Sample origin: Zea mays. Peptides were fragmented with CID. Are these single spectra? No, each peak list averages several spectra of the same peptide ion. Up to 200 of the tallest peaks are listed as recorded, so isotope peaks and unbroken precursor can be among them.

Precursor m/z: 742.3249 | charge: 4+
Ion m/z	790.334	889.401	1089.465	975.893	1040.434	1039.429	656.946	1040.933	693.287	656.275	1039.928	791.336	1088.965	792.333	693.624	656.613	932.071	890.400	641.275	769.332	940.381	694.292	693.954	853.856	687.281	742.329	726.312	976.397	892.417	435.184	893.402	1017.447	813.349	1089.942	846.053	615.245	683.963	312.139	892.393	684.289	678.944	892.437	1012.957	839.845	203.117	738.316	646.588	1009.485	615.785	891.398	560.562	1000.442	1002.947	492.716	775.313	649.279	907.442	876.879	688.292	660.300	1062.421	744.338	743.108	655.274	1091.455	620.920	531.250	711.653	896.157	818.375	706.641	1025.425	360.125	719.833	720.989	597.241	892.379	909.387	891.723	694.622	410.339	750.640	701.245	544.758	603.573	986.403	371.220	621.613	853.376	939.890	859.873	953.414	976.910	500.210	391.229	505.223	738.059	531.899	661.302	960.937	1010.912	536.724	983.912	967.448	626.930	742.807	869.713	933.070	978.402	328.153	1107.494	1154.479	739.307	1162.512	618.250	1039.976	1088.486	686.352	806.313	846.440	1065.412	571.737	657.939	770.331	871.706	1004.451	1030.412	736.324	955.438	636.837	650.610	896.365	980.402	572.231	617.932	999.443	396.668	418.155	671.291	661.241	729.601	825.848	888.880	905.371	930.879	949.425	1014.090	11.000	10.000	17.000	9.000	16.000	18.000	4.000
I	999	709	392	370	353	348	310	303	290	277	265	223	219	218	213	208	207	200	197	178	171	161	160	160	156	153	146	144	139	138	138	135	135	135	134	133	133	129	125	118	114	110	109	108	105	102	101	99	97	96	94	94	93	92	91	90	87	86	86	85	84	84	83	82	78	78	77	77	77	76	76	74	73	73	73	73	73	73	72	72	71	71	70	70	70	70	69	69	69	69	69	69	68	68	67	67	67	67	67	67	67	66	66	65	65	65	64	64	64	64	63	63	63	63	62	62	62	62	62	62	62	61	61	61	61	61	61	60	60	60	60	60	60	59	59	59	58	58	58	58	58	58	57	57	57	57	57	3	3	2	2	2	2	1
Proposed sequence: (+42.01)-MDAAEHHVEETKEEEAAQVMETTTAH (confidence 90%); MDAAEHHVEETK(+42.01)EEEAAQVMETTTAH (confidence 10%)
The fragments leave the site open.
PTMs: acetylation on the N-terminus | Formula: C121H188N34O49S2 | Theoretical neutral mass: 2965.2706 Da | Explained intensity: 43% | Cleavages seen: 13 of 25
Annotated peaks, taking the likeliest candidate: y3 = 328.153 | b3 = 360.125 | y10 2+ = 544.758 | y11-NH3 2+ = 571.737 | y11-NH3 2+ isotope = 572.231 | b16 3+ = 626.930 | y6-H2O = 641.275 | b17 3+ = 650.610 | b18 3+ = 693.287 | b18 3+ isotope = 693.624 | b18 3+ 2nd isotope = 693.954 | b18 3+ 3rd isotope = 694.292 | y19 3+ = 711.653 | b19 3+ = 726.312 | parent-NH3 4+ = 738.059 | parent-NH3 4+ isotope = 738.316 | b13 2+ = 775.313 | y7 = 790.334 | y7 isotope = 791.336 | y7 2nd isotope = 792.333 | b14 2+ = 839.845 | y22 3+ = 846.053 | y23 3+ = 869.713 | y8 = 889.401 | y8 isotope = 890.400 | y8 2nd isotope = 891.398 | y24 3+ = 893.402 | b16-H2O 2+ = 930.879 | b16 2+ = 939.890 | y9-H2O = 999.443 | y9-NH3 = 1000.442 | y9 = 1017.447 | b18-H2O 2+ = 1030.412 | b18 2+ = 1039.429 | b18 2+ isotope = 1039.928 | b18 2+ 2nd isotope = 1040.434 | b18 2+ 3rd isotope = 1040.933 | b9 = 1062.421 | y10 = 1088.486 | b19 2+ = 1088.965 | b19 2+ isotope = 1089.465 | b20 2+ = 1154.479